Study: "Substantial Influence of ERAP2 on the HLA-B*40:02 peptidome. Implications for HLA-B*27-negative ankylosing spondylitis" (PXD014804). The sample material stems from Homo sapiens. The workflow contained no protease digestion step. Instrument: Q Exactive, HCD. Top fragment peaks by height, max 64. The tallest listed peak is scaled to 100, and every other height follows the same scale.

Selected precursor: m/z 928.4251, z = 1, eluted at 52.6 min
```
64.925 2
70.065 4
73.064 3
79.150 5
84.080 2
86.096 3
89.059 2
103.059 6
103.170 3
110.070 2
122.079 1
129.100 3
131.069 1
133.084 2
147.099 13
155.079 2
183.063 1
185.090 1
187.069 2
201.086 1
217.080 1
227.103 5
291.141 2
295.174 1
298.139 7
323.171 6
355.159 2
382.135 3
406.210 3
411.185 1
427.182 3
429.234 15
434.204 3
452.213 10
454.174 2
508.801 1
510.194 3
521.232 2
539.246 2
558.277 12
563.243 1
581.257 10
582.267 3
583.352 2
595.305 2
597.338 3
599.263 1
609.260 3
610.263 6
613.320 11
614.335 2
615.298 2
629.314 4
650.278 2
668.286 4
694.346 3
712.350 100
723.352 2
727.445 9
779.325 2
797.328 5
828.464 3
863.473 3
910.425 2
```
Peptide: SEPGPAEEL (99%)
Mods: none
Mass error: -0.8 ppm
Bond coverage: 6 of 8
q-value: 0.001
From protein: ATP-dependent RNA helicase DHX8 (DHX8, Q14562)
Location: 14-22
Precursor neutral mass: 927.418 Da
Order not shown by the fragments: S1-E2, P5-A6
Explained peaks:
558.277: y5+
615.298: y6+
712.350: y7+
217.080: b2+
539.246: b6+
668.286: b7+
797.328: b8+
694.346: y7-H2O+
521.232: b6-H2O+
650.278: b7-H2O+
779.325: b8-H2O+
155.079: internal PG
201.086: internal AE
227.103: internal EP
298.139: internal PAE
323.171: internal PGPA
355.159: internal GPAE
427.182: internal PAEE
452.213: internal PGPAE
581.257: internal PGPAEE
70.065: immonium P
86.096: immonium L/I